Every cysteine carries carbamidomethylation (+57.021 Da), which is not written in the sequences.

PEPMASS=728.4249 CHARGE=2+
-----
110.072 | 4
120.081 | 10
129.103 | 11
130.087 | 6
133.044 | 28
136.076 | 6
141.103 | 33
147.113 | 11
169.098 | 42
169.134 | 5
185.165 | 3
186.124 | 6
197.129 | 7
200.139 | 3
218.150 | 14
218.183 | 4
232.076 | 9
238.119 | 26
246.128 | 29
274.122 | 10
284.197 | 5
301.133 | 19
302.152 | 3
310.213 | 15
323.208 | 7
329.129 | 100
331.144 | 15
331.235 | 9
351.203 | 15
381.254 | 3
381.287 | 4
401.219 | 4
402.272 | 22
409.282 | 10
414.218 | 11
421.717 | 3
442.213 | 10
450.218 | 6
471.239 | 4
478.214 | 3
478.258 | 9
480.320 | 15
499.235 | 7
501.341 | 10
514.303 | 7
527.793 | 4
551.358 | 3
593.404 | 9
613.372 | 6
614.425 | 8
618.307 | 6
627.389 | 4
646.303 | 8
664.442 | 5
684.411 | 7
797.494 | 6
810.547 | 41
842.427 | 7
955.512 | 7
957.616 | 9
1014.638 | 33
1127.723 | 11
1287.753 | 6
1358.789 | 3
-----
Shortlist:
1) PACIGFPVLVALAK, probability 0.99
Monoisotopic mass: 1454.8319 Da | Precursor mass error: +2.3 ppm | Share of listed intensity explained: 82% | Bonds covered: 12 of 13 | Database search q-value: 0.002 | Protein match: Signal peptide peptidase (HM13, Q8TCT9) | Neutral mass: 1454.835 Da | Order not fixed by the main ion series: P7-V8
Marked peaks:
120.081  Imm-F
129.103  y1-H2O
130.087  y1-NH3
133.044  Imm-C(cam)
141.103  a2
147.113  y1
169.098  b2
169.134  PV-CO internal
197.129  PV internal
200.139  y2-H2O
218.150  y2
232.076  AC internal
246.128  CI-CO internal
274.122  CI internal
284.197  LVA internal
301.133  a3
302.152  GFP internal
310.213  PVL internal
329.129  b3
331.144  CIG internal
331.235  y3
401.219  GFPV internal
402.272  y4
409.282  PVLV internal
414.218  a4
442.213  b4
471.239  a5
478.214  CIGF internal
480.320  PVLVA internal
499.235  b5
501.341  y5
593.404  PVLVAL internal
614.425  y6
618.307  a6
646.303  b6
810.547  y8
842.427  b8
955.512  b9
957.616  y9
1014.638  y10
1127.723  y11
1287.753  y12
1358.789  y13

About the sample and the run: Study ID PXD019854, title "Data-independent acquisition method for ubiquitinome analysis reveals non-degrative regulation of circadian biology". This sample is of Homo sapiens origin. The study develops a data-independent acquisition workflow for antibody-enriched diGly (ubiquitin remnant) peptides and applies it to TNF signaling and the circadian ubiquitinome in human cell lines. Experimental condition: strain: U2OS; material: cells; treatment: MG132 (proteasome inhibitor); dose: 10 µM; time: 4 h; medium: DMEM with 10% fetal bovine serum; extract: diGly (K-ε-GG) antibody enrichment; fraction: pool P1. Digest: trypsin. Recorded with HCD fragmentation (instrument: Q Exactive).